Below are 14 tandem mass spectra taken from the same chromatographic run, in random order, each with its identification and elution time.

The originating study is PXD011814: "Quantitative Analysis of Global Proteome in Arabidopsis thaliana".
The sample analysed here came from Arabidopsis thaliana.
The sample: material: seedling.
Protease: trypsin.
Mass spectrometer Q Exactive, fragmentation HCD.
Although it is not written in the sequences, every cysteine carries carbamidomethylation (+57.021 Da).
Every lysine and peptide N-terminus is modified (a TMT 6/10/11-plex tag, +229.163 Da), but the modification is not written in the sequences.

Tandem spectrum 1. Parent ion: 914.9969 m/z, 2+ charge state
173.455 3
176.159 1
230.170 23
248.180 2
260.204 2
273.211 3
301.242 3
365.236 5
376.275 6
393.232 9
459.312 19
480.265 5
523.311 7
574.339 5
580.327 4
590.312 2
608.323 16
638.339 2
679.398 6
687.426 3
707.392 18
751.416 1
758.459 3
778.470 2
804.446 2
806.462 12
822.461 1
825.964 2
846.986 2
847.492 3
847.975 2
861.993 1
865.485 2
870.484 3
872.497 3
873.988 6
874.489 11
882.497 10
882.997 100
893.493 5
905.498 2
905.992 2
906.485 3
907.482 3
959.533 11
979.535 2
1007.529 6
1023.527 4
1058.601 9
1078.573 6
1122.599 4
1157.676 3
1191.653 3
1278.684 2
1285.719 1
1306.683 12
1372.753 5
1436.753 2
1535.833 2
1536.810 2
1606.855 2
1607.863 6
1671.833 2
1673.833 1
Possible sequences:
1) YSQVVSNALDM(ox)K 99%
Peaks accounted for:
parent-CH4SO++: 882.997
intact tag: 230.170
y2-CH4SO: 459.312
b4: 707.392
b3: 608.323
b5: 806.462
b10: 1306.683
y7-CH4SO: 959.533
y8-CH4SO: 1058.601
b1: 393.232
y2: 523.311
y1: 376.275
b8: 1078.573
b7: 1007.529
a4: 679.398
b2: 480.265
y3-CH4SO: 574.339
b6: 893.493
y11-CH4SO: 1372.753
a1: 365.236
y7: 1023.527
a3: 580.327
y8: 1122.599
parent-NH3++: 906.485
b9: 1191.653
y4-CH4SO: 687.426
y9-CH4SO: 1157.676
y6-CH4SO: 872.497
y5-CH4SO: 758.459
y3: 638.339
parent-H2O++: 905.992
a10: 1278.684
y5-H2O: 804.446
b3-H2O: 590.312
a7: 979.535
y11: 1436.753
y5: 822.461
y4: 751.416
Recorded at 26.8 min

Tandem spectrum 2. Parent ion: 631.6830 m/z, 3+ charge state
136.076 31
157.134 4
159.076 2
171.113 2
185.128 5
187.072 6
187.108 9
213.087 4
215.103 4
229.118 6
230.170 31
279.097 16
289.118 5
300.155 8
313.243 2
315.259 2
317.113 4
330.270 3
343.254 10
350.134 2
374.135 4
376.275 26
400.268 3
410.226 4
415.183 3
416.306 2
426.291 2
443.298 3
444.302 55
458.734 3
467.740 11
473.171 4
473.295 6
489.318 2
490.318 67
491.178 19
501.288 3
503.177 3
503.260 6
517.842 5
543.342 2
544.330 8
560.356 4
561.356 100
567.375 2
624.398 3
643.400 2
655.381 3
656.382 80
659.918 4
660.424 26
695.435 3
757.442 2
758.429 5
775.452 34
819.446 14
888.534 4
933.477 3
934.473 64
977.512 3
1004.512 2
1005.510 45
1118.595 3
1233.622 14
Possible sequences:
1) LTPDYDALDVANK 99%
Peaks accounted for:
y3: 561.356
b4: 656.382
y2: 490.318
b6: 934.473
b2: 444.302
b7: 1005.510
y5: 775.452
intact tag: 230.170
immonium Y: 136.076
y4: 660.424
y1: 376.275
PDYD internal: 491.178
DY internal: 279.097
b5: 819.446
b9: 1233.622
b1: 343.254
DV-CO internal: 187.108
DAL internal: 300.155
y3-NH3: 544.330
y2-NH3: 473.295
DA internal: 187.072
LD internal: 229.118
AL internal: 185.128
y5-NH3: 758.429
AL-CO internal: 157.134
y6: 888.534
DV internal: 215.103
PD internal: 213.087
a7: 977.512
b8: 1118.595
DALD internal: 415.183
YDA internal: 350.134
a1: 315.259
a2: 416.306
DA-CO internal: 159.076
y4-NH3: 643.400
y5-H2O: 757.442
VA internal: 171.113
b2-H2O: 426.291
y3-H2O: 543.342
Recorded at 28.4 min

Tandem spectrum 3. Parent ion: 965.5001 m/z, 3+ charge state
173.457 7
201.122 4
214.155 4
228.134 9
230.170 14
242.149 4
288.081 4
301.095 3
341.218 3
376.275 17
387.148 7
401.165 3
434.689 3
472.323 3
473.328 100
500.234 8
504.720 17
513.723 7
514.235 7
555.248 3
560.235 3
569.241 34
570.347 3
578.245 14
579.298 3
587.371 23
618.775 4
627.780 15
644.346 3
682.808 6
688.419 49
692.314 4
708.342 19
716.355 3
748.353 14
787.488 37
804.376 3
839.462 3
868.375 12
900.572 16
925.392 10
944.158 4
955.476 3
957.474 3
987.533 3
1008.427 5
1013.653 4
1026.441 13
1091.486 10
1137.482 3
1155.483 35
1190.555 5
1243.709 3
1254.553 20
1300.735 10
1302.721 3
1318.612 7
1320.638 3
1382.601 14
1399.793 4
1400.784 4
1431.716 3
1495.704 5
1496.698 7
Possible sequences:
1) M(ox)TTECGTEVQIVGDDLLVTNPK 99%
Peaks accounted for:
y2: 473.328
y4: 688.419
y5: 787.488
b8: 1155.483
y3: 587.371
b9: 1254.553
b4: 708.342
y1: 376.275
y6: 900.572
intact tag: 230.170
b10: 1382.601
b7: 1026.441
b5: 868.375
y10: 1300.735
b6: 925.392
b8-CH4SO: 1091.486
VQ internal: 228.134
b10-CH4SO: 1318.612
b11 M+1: 1496.698
VGDD internal: 387.148
b7-H2O: 1008.427
b11: 1495.704
b9-CH4SO: 1190.555
QI-CO internal: 214.155
GDD internal: 288.081
QI internal: 242.149
y11: 1399.793
y7: 1013.653
VT internal: 201.122
GDDL internal: 401.165
b4-CH4SO: 644.346
VQI internal: 341.218
y9: 1243.709
y3-NH3: 570.347
b3: 579.298
b5-CH4SO: 804.376
b8-H2O: 1137.482
Recorded at 30.8 min

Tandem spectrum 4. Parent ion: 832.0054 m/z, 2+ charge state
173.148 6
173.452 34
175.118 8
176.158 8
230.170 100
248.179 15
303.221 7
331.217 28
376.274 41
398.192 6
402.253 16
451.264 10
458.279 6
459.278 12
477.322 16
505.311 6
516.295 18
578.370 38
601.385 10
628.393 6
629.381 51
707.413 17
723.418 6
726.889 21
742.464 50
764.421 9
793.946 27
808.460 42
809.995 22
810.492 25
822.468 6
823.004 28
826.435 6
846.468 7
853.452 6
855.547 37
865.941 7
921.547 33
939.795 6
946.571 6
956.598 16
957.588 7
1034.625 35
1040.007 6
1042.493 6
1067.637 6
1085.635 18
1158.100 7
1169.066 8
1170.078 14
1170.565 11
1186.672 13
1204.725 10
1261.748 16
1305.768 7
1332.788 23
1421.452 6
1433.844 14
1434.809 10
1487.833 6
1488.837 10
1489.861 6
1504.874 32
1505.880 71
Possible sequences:
1) TAGGLLLTETTK 99%
Peaks accounted for:
intact tag: 230.170
b5: 629.381
b6: 742.464
y5: 808.460
y1: 376.274
y3: 578.370
b7: 855.547
y7: 1034.625
y6: 921.547
parent-H2O++: 823.004
b1: 331.217
y11: 1332.788
b9: 1085.635
b4: 516.295
y4: 707.413
y10: 1261.748
y2: 477.322
b2: 402.253
b8: 956.598
b10: 1186.672
b3: 459.278
y9: 1204.725
a5: 601.385
a1: 303.221
b9-H2O: 1067.637
Recorded at 26.6 min

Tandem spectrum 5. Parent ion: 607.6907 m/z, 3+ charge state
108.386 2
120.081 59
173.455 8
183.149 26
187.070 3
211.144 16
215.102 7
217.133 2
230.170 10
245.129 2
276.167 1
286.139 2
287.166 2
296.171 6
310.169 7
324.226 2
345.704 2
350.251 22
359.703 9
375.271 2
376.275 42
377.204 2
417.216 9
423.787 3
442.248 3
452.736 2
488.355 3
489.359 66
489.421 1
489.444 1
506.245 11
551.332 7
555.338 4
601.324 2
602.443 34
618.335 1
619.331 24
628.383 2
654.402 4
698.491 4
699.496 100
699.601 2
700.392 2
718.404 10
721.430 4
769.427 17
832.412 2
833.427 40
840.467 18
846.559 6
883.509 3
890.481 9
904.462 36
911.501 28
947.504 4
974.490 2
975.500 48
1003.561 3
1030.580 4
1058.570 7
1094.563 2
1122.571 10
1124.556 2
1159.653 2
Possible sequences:
1) M(ox)ELVDAAFPLLK 99%
Peaks accounted for:
y4: 699.496
y2: 489.359
immonium F: 120.081
b7: 975.500
y1: 376.275
b5: 833.427
b6: 904.462
y3: 602.443
b7-CH4SO: 911.501
PL-CO internal: 183.149
b3: 619.331
y4++: 350.251
b6-CH4SO: 840.467
b5-CH4SO: 769.427
PL internal: 211.144
b2: 506.245
b8: 1122.571
intact tag: 230.170
b4: 718.404
b8-CH4SO: 1058.570
VD internal: 215.102
y5: 846.559
b4-CH4SO: 654.402
a7: 947.504
b2-CH4SO: 442.248
y5++: 423.787
DA internal: 187.070
PLL internal: 324.226
b4-H2O: 700.392
b1: 377.204
VDA internal: 286.139
FP internal: 245.129
FP-CO internal: 217.133
b3-H2O: 601.324
Recorded at 34.6 min

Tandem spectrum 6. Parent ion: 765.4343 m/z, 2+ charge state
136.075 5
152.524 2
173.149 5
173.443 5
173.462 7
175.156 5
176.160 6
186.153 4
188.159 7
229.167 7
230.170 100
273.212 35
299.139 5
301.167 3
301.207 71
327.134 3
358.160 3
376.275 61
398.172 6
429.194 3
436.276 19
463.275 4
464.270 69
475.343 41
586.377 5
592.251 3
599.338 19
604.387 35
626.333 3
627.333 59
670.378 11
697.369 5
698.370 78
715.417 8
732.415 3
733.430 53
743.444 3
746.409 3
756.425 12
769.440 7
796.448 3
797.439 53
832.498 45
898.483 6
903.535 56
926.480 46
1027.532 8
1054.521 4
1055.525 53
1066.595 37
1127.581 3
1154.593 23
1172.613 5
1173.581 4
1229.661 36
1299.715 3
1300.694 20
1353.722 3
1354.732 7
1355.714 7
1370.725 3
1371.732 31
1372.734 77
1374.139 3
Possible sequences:
1) AYYAVEEVK 99%
Peaks accounted for:
intact tag: 230.170
b4: 698.370
b1: 301.207
b2: 464.270
y1: 376.275
b3: 627.333
y6: 903.535
y4: 733.430
b7: 1055.525
b5: 797.439
b6: 926.480
y5: 832.498
y2: 475.343
y7: 1066.595
y8: 1229.661
y3: 604.387
a1: 273.212
b8: 1154.593
a2: 436.276
a3: 599.338
parent-H2O++: 756.425
a4: 670.378
a7: 1027.532
y4-H2O: 715.417
a5: 769.440
YYA internal: 398.172
a6: 898.483
YY-CO internal: 299.139
immonium Y: 136.075
y3-H2O: 586.377
YY internal: 327.134
AVEE internal: 429.194
VEE internal: 358.160
Recorded at 24.1 min

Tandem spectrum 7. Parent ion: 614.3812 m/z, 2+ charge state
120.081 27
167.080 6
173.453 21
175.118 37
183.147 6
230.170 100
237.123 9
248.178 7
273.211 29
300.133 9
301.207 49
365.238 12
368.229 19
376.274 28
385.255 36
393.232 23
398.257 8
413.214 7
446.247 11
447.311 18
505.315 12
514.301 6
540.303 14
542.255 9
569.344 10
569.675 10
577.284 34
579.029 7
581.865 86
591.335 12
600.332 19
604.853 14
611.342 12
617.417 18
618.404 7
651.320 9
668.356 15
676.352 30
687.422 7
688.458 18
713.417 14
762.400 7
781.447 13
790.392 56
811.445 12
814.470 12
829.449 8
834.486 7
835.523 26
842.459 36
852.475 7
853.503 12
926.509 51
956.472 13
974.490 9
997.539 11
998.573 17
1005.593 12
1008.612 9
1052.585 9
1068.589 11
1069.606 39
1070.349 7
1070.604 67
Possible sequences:
1) YFAGIAK 99%
Peaks accounted for:
intact tag: 230.170
y1: 376.274
immonium F: 120.081
y6: 835.523
b1: 393.232
y2: 447.311
y4: 617.417
y5: 688.458
b4: 668.356
b2: 540.303
b5: 781.447
a1: 365.238
b3: 611.342
b6-H2O: 834.486
b6: 852.475
Recorded at 26.2 min

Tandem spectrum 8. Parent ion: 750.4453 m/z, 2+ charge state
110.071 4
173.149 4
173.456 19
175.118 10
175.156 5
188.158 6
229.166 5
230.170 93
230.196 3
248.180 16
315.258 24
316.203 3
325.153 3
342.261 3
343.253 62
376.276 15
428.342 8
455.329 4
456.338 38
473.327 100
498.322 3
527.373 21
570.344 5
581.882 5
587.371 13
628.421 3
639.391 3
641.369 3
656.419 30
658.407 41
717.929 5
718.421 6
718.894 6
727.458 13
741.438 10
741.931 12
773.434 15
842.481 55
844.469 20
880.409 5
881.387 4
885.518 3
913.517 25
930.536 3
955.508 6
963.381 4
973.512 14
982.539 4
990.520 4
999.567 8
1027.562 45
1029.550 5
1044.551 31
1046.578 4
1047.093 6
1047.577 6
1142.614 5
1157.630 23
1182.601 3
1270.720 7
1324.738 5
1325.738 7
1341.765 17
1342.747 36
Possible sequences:
1) LIAEADANPK 99%
Peaks accounted for:
y2: 473.327
intact tag: 230.170
b1: 343.253
b6: 842.481
b8: 1027.562
y4: 658.407
b2: 456.338
y8: 1044.551
b4: 656.419
b7: 913.517
a1: 315.258
y9: 1157.630
b3: 527.373
y6: 844.469
y5: 773.434
y1: 376.276
y7: 973.512
b5: 727.458
y3: 587.371
parent-NH3++: 741.931
parent-H2O++: 741.438
a8: 999.567
a2: 428.342
y7-H2O: 955.508
y3-NH3: 570.344
a4: 628.421
a7: 885.518
Recorded at 21.9 min

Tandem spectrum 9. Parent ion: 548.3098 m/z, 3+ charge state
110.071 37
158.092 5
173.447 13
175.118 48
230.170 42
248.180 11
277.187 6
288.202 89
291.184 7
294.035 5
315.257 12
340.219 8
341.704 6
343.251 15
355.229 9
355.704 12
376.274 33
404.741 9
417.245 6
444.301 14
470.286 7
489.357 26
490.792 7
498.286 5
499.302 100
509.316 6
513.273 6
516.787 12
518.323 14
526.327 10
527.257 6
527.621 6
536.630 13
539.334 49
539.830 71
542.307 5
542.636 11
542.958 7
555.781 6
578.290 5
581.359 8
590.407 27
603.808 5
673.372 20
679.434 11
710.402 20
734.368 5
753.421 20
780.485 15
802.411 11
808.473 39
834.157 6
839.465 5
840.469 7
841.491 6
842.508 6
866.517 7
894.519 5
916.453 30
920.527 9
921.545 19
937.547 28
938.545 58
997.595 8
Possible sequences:
1) LSQDENHTIK 99%
Peaks accounted for:
intact tag: 230.170
immonium H: 110.071
y1: 376.274
b6: 916.453
y3: 590.407
y2: 489.357
b4: 673.372
b1: 343.251
a1: 315.257
b5: 802.411
parent-NH3+++: 542.636
y4-H2O++: 355.229
b7++: 527.257
parent-H2O+++: 542.307
Recorded at 16.3 min

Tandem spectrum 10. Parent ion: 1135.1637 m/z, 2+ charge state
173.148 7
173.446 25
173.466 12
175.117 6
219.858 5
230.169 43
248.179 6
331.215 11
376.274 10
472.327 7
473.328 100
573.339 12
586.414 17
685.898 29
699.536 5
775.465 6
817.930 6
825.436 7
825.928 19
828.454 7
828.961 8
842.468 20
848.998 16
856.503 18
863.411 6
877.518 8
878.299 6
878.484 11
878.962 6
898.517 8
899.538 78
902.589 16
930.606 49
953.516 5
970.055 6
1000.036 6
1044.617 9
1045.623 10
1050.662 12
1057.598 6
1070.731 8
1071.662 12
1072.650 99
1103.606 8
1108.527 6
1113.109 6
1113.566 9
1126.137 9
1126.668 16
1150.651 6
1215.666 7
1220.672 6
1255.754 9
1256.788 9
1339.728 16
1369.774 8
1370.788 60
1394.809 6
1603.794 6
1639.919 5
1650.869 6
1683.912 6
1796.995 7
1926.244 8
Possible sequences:
1) TIEKPVEDPSELPK 99%
Peaks accounted for:
y2: 473.328
y6: 899.538
b8: 1370.788
b4: 930.606
intact tag: 230.169
b8++: 685.898
b11++: 842.468
y3: 586.414
y10: 1339.728
y11++: 848.998
b3: 573.339
b1: 331.215
y1: 376.274
b7: 1255.754
b12: 1796.995
b11: 1683.912
y13++: 970.055
Recorded at 22.8 min

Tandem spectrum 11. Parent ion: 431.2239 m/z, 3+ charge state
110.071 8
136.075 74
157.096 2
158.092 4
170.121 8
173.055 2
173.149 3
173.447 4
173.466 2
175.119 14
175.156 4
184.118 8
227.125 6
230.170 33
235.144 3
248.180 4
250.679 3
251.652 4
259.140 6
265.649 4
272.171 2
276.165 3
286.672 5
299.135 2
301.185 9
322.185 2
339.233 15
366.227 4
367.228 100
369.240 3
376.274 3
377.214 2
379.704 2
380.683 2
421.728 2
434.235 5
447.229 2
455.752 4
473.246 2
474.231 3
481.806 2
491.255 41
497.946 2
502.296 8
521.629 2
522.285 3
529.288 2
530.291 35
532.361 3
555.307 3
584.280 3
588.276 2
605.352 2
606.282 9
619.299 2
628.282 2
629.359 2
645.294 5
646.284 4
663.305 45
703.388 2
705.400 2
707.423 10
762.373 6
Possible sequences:
1) HYVGDGGTTR 99%
Peaks accounted for:
b1: 367.228
immonium Y: 136.075
y7: 663.305
y5: 491.255
b2: 530.291
intact tag: 230.170
a1: 339.233
y1: 175.119
y6: 606.282
b1++: 184.118
a2: 502.296
immonium H: 110.071
y8: 762.373
y2-NH3: 259.140
y4: 434.235
y7-H2O: 645.294
y1-NH3: 158.092
y7-NH3: 646.284
b2++: 265.649
y2: 276.165
y5-NH3: 474.231
y3: 377.214
y5-H2O: 473.246
b3: 629.359
GD internal: 173.055
y6-H2O: 588.276
VG internal: 157.096
Recorded at 10.6 min

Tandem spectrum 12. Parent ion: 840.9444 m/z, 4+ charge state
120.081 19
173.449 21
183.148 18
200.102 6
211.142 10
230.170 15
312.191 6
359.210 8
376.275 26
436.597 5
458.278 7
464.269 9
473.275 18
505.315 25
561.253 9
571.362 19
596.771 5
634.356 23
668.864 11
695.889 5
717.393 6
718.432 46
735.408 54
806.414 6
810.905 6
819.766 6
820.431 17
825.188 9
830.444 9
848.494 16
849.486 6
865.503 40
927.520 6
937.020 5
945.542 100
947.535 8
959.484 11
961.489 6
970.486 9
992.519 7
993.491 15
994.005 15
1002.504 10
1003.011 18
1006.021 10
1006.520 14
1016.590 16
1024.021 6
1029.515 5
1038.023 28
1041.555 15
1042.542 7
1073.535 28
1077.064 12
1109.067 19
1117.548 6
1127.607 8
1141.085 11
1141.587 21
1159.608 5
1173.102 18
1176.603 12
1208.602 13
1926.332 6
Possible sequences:
1) EVLFFPAM(ox)RPPQEESAAAQAPLTEEK 99%
Peaks accounted for:
y6: 945.542
y4: 735.408
b4: 718.432
b5: 865.503
b16++: 1038.023
b17++: 1073.535
y1: 376.275
y2: 505.315
y3: 634.356
immonium F: 120.081
b3: 571.362
b18++: 1109.067
b19++: 1173.102
PL-CO internal: 183.148
y6++: 473.275
b15++ M+1: 1003.011
y5: 848.494
y7: 1016.590
b15-H2O++: 993.491
b15-NH3++: 994.005
intact tag: 230.170
b20++: 1208.602
b9++: 668.864
b15++: 1002.504
PL internal: 211.142
y6-H2O++: 464.269
b1: 359.210
y8-NH3: 1127.607
b2: 458.278
PLT internal: 312.191
y6-H2O: 927.520
AQ internal: 200.102
b10++: 717.393
b16-NH3++: 1029.515
Recorded at 29.1 min

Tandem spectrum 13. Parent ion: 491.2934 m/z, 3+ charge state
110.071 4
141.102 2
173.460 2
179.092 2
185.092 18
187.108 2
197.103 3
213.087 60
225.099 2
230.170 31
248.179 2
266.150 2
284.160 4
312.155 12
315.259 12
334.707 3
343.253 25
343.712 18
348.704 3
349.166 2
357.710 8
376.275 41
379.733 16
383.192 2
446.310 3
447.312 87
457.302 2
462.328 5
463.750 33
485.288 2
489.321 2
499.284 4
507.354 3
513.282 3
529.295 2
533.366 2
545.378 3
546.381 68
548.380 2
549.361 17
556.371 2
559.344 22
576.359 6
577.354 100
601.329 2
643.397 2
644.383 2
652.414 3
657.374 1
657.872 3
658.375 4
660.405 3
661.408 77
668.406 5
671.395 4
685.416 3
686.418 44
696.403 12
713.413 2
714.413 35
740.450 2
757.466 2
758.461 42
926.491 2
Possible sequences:
1) IFSHPDVAK 99%
Peaks accounted for:
b3: 577.354
y2: 447.312
y4: 661.408
y3: 546.381
PD internal: 213.087
a4: 686.418
y5: 758.461
y1: 376.275
b4: 714.413
b6++: 463.750
intact tag: 230.170
b1: 343.253
b3-H2O: 559.344
PD-CO internal: 185.092
a3: 549.361
y5++: 379.733
a1: 315.259
PDV internal: 312.155
b4-H2O: 696.403
b4++: 357.710
a2: 462.328
immonium H: 110.071
b4-H2O++: 348.704
b7++: 513.282
SH-CO internal: 197.103
y4-H2O: 643.397
y4-NH3: 644.383
PDVA internal: 383.192
b6: 926.491
parent-H2O+++: 485.288
SH internal: 225.099
y5-H2O: 740.450
Recorded at 21.0 min

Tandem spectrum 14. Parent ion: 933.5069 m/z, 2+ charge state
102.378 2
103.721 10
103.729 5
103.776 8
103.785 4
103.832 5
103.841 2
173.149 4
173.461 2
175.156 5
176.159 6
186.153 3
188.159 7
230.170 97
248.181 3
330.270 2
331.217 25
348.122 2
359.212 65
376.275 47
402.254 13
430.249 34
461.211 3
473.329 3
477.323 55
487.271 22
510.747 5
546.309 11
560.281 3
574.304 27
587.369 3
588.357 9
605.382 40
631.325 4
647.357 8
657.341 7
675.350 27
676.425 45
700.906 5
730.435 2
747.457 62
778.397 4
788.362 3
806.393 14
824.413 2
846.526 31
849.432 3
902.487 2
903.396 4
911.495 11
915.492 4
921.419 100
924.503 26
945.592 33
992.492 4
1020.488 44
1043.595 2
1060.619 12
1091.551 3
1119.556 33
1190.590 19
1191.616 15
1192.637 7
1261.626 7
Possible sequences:
1) EAGSTMDVVAAQTK 99%
Peaks accounted for:
b7: 921.419
intact tag: 230.170
b1: 359.212
y5: 747.457
y2: 477.323
y1: 376.275
y4: 676.425
b8: 1020.488
y3: 605.382
b2: 430.249
b9: 1119.556
y7: 945.592
y6: 846.526
b4: 574.304
b5: 675.350
parent-H2O++: 924.503
a1: 331.217
b3: 487.271
b10: 1190.590
b6: 806.393
a2: 402.254
y8: 1060.619
a4: 546.309
y3-NH3: 588.357
a5: 647.357
b11: 1261.626
b5-H2O: 657.341
a6: 778.397
a8: 992.492
y3-H2O: 587.369
y5-NH3: 730.435
y8-NH3: 1043.595
TMD internal: 348.122
Recorded at 21.4 min